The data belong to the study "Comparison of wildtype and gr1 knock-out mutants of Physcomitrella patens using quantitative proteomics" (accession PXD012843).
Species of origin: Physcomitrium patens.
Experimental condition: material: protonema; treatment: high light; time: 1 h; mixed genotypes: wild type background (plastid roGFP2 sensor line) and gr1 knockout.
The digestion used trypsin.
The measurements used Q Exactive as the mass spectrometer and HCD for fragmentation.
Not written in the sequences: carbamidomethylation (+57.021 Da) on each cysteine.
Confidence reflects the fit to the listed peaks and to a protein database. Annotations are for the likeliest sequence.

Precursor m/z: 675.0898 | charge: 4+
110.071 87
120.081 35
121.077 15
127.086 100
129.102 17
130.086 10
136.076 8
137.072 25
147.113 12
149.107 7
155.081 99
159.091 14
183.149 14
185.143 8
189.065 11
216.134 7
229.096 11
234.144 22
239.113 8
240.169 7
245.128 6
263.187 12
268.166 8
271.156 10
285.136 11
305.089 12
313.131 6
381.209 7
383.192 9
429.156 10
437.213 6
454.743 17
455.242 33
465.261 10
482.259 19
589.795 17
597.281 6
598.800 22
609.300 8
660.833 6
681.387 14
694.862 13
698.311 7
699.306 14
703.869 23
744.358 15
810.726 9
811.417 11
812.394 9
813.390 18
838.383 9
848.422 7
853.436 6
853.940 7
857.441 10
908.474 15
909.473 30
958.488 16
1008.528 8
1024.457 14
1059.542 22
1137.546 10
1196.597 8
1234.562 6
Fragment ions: 127.09 is a2; 155.08 is b2; 110.07 is imm. H; 120.08 is imm. F; 137.07 is b2-H2O; 703.87 is y12++; 234.14 is y2; 1059.54 is y9; 598.80 is y10++; 482.26 is y4; 129.10 is y1-H2O; 589.80 is y10-H2O++; 958.49 is y8; 744.36 is y6; 159.09 is imm. W; 694.86 is y12-H2O++; 147.11 is y1; 857.44 is y7; 130.09 is y1-NH3; 810.73 is y21+++; 383.19 is b4; 838.38 is b8-NH3; 268.17 is b3; 239.11 is TH internal; 1196.60 is y10; 240.17 is a3; 853.94 is y15++ M+1; 381.21 is y3; 848.42 is y22+++; 216.13 is y2-H2O; 437.21 is HLAD internal; 597.28 is y5; 660.83 is y23++++; 853.44 is y15++
Top candidate: GPLDNWATHLADPLHTTIFDTFSK
Assignment confidence: very strong, 99%
Matched intensity: 65%; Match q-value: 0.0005